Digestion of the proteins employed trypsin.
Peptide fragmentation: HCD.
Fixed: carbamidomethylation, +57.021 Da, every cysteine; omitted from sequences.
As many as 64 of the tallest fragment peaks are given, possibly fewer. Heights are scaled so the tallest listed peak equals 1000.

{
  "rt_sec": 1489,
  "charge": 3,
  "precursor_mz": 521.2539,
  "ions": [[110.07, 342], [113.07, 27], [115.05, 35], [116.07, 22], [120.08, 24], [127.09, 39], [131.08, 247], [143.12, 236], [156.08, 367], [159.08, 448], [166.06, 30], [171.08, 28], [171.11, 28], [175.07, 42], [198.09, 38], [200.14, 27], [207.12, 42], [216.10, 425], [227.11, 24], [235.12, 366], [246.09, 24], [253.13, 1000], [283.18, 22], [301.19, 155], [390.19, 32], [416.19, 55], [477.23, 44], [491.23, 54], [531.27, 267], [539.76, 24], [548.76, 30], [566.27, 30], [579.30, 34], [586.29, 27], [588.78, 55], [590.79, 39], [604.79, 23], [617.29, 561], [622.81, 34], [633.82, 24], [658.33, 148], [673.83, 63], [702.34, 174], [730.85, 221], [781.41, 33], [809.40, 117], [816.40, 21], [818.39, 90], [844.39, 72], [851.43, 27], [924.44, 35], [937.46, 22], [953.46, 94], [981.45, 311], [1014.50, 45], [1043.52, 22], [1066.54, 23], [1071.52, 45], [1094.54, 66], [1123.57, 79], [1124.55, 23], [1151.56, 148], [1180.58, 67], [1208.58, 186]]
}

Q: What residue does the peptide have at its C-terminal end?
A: Histidine, H.

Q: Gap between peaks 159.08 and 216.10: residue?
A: The observed gap, 57.02, agrees with the residue mass of glycine (G), 57.02.

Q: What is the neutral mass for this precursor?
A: The neutral mass is 1560.740 Da, from (m/z − 1.00728) × 3.

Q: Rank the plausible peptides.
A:
#1 TGGIGDSRPPSFHPH (confidence 0.99)

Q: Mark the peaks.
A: imm(H) (110.07); int GG (115.05); imm(F) (120.08); a2 (131.08); int GI-CO (143.12); y1 (156.08); b2 (159.08); int GI (171.11); b3-H2O (198.09); b3 (216.10); y2-H2O (235.12); y2 (253.13); y3 (390.19); int GDSR (416.19); y9++ (531.27); int PPSFH (566.27); y10++ (588.78); y11++ (617.29); y12++ (673.83); y13++ (702.34); y14++ (730.85); y7 (818.39); y9-H2O (1043.52)

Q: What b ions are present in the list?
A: b2 and b3.

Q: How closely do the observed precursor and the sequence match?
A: Calculated m/z: 521.2551; error: -2.2 ppm.